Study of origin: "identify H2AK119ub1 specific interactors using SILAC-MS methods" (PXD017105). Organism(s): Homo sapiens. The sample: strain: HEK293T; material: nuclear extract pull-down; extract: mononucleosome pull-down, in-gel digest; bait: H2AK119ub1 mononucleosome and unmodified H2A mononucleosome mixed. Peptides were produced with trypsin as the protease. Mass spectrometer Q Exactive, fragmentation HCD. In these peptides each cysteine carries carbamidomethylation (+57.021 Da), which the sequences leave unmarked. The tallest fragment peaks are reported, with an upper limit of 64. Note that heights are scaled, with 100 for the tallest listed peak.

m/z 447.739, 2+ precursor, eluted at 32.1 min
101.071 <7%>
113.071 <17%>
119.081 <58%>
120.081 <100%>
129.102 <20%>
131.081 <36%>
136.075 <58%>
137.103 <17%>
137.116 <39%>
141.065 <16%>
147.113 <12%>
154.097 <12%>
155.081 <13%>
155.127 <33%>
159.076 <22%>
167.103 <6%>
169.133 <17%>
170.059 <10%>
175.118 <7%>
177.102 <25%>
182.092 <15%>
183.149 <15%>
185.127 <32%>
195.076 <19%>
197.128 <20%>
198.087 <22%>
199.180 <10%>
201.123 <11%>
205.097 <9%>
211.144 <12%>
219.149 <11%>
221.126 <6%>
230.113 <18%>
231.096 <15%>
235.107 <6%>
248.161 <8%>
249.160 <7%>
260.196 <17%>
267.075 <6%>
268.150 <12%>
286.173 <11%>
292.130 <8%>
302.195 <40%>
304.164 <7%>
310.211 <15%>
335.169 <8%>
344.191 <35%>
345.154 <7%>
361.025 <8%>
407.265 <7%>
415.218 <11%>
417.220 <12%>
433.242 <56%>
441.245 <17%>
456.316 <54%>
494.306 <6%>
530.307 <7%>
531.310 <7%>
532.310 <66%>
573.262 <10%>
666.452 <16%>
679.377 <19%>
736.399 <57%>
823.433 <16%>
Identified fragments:
185.127,y(1) +R(+10.01)
286.173,y(2) +T
433.242,y(3) +F
532.310,y(4) +V
679.377,y(5) +F
736.399,y(6) +G
823.433,y(7) +S
159.076,b(2) +AS
141.065,b(2)-18
198.087,b(3)-18
345.154,b(4)-18
131.081,a(2)
292.130,int(SGF)
304.164,int(GFV)
120.081,imm F
Top hit: ASGFVFTR(+10.01) (confidence 99%)
PTMs: a heavy SILAC label on R8
Elemental formula: C35[13C]6H61N7[15N]4O11
Monoisotopic mass: 893.4635 Da
Share of listed intensity explained: 37%
Bonds covered: 7 of 7
Protein: Helicase-like transcription factor (HLTF, Q14527)
Neutral mass: 893.463 Da